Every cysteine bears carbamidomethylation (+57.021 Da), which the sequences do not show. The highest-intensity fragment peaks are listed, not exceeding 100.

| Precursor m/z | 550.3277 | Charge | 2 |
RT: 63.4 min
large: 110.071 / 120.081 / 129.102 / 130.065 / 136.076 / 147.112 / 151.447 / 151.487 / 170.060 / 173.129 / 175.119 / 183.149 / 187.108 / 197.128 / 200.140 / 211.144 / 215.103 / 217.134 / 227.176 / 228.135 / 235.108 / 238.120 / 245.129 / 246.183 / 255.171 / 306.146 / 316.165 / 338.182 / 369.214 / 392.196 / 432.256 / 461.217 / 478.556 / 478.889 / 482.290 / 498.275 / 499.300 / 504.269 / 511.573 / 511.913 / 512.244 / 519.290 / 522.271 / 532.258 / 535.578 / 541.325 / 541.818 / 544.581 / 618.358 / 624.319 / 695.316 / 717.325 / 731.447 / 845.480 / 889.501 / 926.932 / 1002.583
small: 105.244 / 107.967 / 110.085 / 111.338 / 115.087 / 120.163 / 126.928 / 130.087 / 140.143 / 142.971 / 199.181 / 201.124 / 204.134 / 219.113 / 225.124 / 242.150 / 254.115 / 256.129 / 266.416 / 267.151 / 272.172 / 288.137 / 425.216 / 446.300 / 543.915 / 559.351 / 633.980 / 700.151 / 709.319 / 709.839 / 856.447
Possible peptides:
1. [Formyl]-LLNIVSVTGR, strong
PTMs: formylation on the N-terminus
Chemical formula: C48H86N14O15
Precursor error: +1.0 ppm
Intensity explained: 26%
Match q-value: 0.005
Measured neutral mass: 1098.641 Da
Order not shown by the fragments: L1-L2, V7-G9
Peak annotations: 175.119: y1 | 227.176: a2 | 255.171: b2 | 316.165: y3-NH3 | 369.214: b3 | 432.256: y4 | 482.290: b4 | 519.290: y5 | 541.325: precursor-H2O²⁺ | 541.818: precursor-NH3²⁺ | 618.358: y6 | 731.447: y7 | 845.480: y8

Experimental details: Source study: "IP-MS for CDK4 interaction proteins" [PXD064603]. The biological material was derived from Homo sapiens. Sample conditions: strain: HEK-293T; material: cells; genotype: Flag-CDK4 overexpression; treatment: anti-Flag immunoprecipitation; time: 48 h after transfection; extract: Flag M2-agarose pull-down, SDS-PAGE. Protease: trypsin. These are HCD spectra acquired on Orbitrap Fusion Lumos.